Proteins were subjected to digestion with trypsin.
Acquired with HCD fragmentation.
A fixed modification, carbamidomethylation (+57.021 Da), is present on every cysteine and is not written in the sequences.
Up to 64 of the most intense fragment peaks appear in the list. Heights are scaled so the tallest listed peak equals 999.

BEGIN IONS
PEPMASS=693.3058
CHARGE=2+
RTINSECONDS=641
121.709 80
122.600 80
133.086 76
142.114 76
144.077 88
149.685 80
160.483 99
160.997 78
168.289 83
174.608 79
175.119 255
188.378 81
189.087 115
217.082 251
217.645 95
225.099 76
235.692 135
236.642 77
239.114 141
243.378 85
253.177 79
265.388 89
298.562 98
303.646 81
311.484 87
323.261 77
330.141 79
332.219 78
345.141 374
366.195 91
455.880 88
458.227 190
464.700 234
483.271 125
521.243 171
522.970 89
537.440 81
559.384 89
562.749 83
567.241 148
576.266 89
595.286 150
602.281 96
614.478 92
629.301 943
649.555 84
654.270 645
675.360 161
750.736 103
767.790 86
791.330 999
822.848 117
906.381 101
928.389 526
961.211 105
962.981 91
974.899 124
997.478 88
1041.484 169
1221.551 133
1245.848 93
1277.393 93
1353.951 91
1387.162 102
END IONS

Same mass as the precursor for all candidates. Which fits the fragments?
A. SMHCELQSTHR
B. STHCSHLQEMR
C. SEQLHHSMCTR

Answer: C

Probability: 0.99
Annotation:
- y6, 791.330
- y5, 654.270
- y7, 928.389
- b3, 345.141
- y1, 175.119
- b2, 217.082
- y7²⁺, 464.700
- b4, 458.227
- y8²⁺, 521.243
- y8, 1041.484
- b5, 595.286
- y4, 567.241
- a2, 189.087
- y9-H2O²⁺, 576.266
- internal HS, 225.099